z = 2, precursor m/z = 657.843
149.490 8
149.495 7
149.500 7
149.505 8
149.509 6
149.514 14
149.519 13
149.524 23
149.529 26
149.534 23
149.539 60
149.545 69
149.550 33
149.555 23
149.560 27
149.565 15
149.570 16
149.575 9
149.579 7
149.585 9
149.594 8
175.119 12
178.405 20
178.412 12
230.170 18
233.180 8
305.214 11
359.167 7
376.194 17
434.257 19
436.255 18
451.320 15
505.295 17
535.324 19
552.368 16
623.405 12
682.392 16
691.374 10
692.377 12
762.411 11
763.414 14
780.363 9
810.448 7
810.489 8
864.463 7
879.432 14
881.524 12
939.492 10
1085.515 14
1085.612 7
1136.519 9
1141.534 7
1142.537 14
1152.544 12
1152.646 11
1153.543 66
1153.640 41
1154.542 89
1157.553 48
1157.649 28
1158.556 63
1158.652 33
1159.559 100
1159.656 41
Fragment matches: y(1) at 175.119 | y(3) at 376.194 | y(6) at 780.363 | y(7) at 879.432 | b(1) at 436.255 | b(2) at 535.324 | b(3) at 682.392 | b(4) at 810.448 | b(5) at 939.492 | y(3)-17 at 359.167 | intact tag at 305.214
Peptide candidates: {"(tmtpro)-MVFQENSR": "fairly confident"}
PTMs: a TMTpro tag on the N-terminus; Calculated monoisotopic mass: 1313.6723 Da; Matched intensity: 10%; Backbone bonds with an ion: 6 of 7; Protein: Tyrosine-protein phosphatase non-receptor type 11 (PTPN11, Q06124); Species: Homo sapiens; Residues the ladder does not order: N6-S7

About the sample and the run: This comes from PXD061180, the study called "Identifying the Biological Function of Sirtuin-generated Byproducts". Sample species: Homo sapiens. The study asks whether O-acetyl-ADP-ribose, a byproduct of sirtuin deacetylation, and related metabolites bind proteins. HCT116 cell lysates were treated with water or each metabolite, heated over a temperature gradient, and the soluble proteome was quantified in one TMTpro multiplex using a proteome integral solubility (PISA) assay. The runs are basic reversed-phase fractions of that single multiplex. Sample conditions: strain: HCT116; material: cell lysate; extract: soluble fraction after 48-58 °C heat gradient; multiplexed treatments: water control, O-acetyl-ADP-ribose, ADP-ribose, nicotinamide, NAD, AMP (1 mM each). Enzyme used for proteolysis: trypsin. MS2 spectra: HCD, acquired on Orbitrap Fusion Lumos.